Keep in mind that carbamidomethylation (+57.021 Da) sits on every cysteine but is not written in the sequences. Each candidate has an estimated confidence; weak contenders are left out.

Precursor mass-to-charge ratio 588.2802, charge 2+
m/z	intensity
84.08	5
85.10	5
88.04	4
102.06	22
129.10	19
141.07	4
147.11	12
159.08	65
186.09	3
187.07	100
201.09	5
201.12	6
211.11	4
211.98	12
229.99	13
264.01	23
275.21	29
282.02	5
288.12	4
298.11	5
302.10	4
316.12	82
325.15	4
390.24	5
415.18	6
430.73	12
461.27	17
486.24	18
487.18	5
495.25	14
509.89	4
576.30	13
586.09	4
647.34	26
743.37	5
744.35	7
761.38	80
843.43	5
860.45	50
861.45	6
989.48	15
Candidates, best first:
* DAEVNADADKK, 99%
Modifications: none; Theoretical neutral mass: 1174.5466 Da; Error: -0.6 ppm; Matched intensity: 84%; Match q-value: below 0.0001; Residues whose order the peaks leave open: D1-A2
Peak labels: 187.07 b2, 316.12 b3, 761.38 y7, 159.08 a2, 860.45 y8, 275.21 y2, 647.34 y6, 102.06 immonium E, 129.10 y1-H2O, 486.24 y9-H2O^2+, 461.27 y4, 495.25 y9^2+, 576.30 y5, 430.73 y8^2+, 147.11 y1, 744.35 y7-NH3, 415.18 b4, 84.08 immonium K-NH3, 390.24 y3, 743.37 y7-H2O, 298.11 b3-H2O, 201.09 int(AE), 843.43 y8-NH3, 288.12 a3, 88.04 a1, 186.09 int(NA)

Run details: The digestion used trypsin. Which instrument? Q Exactive.